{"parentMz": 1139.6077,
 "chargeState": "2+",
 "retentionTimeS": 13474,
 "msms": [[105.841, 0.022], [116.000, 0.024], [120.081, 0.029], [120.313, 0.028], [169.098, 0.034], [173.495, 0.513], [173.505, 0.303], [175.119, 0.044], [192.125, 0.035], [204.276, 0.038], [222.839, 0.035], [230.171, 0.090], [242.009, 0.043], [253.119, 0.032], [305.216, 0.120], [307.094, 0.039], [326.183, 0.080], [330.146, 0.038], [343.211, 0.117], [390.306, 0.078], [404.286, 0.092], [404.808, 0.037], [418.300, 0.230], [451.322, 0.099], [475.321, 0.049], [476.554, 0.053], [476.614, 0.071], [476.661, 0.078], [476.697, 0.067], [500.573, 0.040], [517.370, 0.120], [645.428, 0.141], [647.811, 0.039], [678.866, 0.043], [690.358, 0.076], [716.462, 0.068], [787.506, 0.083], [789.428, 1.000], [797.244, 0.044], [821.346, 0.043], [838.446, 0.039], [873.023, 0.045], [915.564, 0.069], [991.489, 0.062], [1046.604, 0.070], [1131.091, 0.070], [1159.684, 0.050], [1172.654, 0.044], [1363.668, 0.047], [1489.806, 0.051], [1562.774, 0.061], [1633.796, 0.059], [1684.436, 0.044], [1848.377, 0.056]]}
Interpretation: (+304.21)-LVQAAQMLQSDPYSVPAR
ID confidence: near certain
PTMs: a TMTpro tag on the N-terminus; Chemical formula: C94[13C]7H165N25[15N]2O30S; Bond coverage: 12 of 17; Protein: Vinculin (Vcl, Q64727); Taxon: Mus musculus; Observed mass: 2277.201 Da
Marked peaks:
169.10: internal PA
175.12: y1
305.22: whole tag
326.18: y3-NH3
343.21: y3
390.31: a1
418.30: b1
517.37: b2
645.43: b3
716.46: b4
787.51: b5
789.43: y7
915.56: b6
991.49: y9
1046.60: b7
1159.68: b8
1363.67: y12
1489.81: b11
1562.77: y14
1633.80: y15

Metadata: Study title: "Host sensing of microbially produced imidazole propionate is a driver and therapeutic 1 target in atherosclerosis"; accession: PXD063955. Sample origin: Mus musculus. enzyme=trypsin. Measured on Orbitrap Fusion (HCD).